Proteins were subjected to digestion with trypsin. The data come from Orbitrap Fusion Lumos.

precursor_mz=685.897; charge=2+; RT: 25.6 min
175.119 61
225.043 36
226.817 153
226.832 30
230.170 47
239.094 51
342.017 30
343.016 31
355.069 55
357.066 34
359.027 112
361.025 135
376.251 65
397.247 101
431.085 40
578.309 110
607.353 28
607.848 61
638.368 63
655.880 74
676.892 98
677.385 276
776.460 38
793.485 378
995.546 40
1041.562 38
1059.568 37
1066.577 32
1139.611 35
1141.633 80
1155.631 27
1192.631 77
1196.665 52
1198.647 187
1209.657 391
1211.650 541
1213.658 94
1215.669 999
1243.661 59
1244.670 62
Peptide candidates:
1) (+304.21)-ASDGK(+304.21)ER (35%)
Measured neutral mass: 1369.779 Da
Peak identities:
175.119 y1+
376.251 b1+
397.247 y4++
578.309 b3+
676.892 precursor-H2O++
677.385 precursor-NH3++
776.460 y4-NH3+
793.485 y4+
995.546 y6+
1196.665 b6+